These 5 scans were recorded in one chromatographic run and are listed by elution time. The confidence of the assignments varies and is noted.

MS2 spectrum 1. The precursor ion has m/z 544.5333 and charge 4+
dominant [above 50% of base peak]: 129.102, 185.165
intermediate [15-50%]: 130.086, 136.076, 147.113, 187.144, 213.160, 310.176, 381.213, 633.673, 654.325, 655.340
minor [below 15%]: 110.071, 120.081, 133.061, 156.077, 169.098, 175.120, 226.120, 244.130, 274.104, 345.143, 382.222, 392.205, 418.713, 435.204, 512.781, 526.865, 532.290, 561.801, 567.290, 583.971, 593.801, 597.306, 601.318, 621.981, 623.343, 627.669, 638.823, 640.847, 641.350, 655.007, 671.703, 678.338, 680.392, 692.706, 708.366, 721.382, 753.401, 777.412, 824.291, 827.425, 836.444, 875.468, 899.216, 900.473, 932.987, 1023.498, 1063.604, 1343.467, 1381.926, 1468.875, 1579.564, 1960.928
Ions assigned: [(147.113, "y1"), (310.176, "y2"), (381.213, "y3"), (213.160, "b2"), (129.102, "y1-H2O"), (130.086, "y1-NH3"), (185.165, "a2"), (274.104, "int. DGT"), (345.143, "int. SADA"), (136.076, "imm Y")]
First choice: VIVDKYRDGTKM[Oxidation]VSADAYK
Estimated confidence: 90%
Molecular formula: C95H155N25O31S
Cleavages seen: 4 of 18
Protein match: 2',3'-cyclic-nucleotide 3'-phosphodiesterase (CNP, P09543)
Order not fixed by the main ion series: V1-I2, V3-D16

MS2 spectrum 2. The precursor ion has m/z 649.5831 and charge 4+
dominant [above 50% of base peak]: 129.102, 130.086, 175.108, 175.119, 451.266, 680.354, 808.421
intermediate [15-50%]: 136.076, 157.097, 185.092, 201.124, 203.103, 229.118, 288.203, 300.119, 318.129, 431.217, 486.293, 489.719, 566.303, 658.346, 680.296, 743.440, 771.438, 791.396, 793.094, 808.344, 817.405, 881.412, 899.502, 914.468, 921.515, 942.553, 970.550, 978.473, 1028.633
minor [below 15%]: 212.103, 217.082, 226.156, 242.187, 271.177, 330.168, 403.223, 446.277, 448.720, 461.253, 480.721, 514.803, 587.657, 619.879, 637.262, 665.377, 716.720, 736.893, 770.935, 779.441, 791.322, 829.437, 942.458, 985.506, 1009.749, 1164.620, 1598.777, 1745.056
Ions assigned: [(175.119, "y1"), (288.203, "y2"), (451.266, "y3"), (203.103, "b2"), (318.129, "b3"), (431.217, "b4"), (271.177, "y2-NH3"), (185.092, "b2-H2O"), (300.119, "b3-H2O"), (175.108, "a2"), (330.168, "int. TDL"), (136.076, "imm Y")]
First choice: TTDLIKEHTTKYNEIQNDYLR
Estimated confidence: 90%
Molecular formula: C113H179N31O39
Cleavages seen: 6 of 20
Protein match: 1-phosphatidylinositol 4,5-bisphosphate phosphodiesterase beta-1 (PLCB1, Q9NQ66)
Order not fixed by the main ion series: I5-D18

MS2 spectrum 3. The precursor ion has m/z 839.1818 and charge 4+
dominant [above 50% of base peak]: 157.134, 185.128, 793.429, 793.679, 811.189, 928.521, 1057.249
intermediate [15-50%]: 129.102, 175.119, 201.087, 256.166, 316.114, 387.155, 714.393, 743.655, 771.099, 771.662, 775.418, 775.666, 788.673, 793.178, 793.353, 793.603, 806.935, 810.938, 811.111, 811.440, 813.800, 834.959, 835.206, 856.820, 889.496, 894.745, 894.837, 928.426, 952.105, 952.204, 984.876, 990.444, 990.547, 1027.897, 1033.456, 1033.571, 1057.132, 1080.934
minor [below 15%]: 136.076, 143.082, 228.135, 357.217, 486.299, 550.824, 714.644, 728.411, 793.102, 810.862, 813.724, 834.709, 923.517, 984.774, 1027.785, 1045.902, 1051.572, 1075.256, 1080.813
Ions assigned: [(175.119, "y1"), (486.299, "y8++"), (185.128, "b2"), (256.166, "b3"), (157.134, "a2")]
First choice: LAAEDATNEKQALQGEREGLEETLRNLQAR
Estimated confidence: 60%

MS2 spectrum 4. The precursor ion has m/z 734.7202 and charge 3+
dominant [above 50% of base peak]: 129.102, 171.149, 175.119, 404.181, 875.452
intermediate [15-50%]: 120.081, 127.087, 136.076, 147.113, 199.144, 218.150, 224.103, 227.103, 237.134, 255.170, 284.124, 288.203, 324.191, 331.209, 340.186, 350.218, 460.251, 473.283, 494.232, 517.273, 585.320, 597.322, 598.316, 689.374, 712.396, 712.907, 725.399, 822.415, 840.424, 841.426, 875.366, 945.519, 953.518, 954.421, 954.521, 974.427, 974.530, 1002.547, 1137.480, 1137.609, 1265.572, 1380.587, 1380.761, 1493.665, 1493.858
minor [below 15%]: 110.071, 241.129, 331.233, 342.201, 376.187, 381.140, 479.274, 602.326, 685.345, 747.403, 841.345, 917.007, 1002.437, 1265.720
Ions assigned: [(175.119, "y1"), (288.203, "y2"), (473.283, "y4"), (602.326, "y5"), (199.144, "b2"), (171.149, "a2"), (136.076, "imm Y")]
First choice: VVN[Deamidated]GPEILNKYVGESEANIR
Estimated confidence: 75%
Competing matches: VVNGPEILN[Deamidated]KYVGESEANIR, probability 15%
Protein match: Vesicle-fusing ATPase (NSF, P46459)

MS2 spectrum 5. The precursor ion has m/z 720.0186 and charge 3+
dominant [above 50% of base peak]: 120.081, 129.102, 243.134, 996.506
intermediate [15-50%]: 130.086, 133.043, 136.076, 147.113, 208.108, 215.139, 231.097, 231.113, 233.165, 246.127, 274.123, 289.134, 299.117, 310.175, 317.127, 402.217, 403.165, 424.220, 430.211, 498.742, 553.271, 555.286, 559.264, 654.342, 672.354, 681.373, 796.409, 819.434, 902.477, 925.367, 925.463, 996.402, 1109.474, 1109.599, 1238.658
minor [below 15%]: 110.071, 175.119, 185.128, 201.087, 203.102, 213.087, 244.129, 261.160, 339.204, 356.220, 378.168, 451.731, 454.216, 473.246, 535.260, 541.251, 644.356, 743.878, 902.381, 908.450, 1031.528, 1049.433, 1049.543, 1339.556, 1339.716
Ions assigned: [(147.113, "y1"), (310.175, "y2"), (424.220, "y3"), (553.271, "y4"), (681.373, "y5"), (498.742, "y8++"), (555.286, "y9++"), (129.102, "y1-H2O"), (130.086, "y1-NH3"), (535.260, "y4-H2O"), (454.216, "y7-H2O++"), (451.731, "b7-H2O++"), (356.220, "int. LEL"), (403.165, "int. C[Carbamidomethyl]LE"), (120.081, "imm F"), (133.043, "imm C(cam)"), (136.076, "imm Y")]
First choice: [Acetyl]-KC[Carbamidomethyl]LELFSELAEDKENYK
Estimated confidence: 80%
Competing matches: K[Acetyl]C[Carbamidomethyl]LELFSELAEDKENYK, probability 5%
Protein match: Heat shock protein HSP 90-beta (HSP90AB1, P08238)

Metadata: Origin (species): Homo sapiens. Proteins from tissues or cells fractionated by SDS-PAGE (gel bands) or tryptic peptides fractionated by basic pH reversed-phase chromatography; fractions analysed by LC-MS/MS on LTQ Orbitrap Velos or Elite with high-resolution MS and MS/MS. The sample: clinical group: histologically normal; time: adult; material: frontal cortex; extract: basic reversed-phase peptide fractionation; method: basic reversed-phase fractionation, LTQ Orbitrap Elite; fraction: 17. Protease used: trypsin. Ion dissociation was performed by HCD.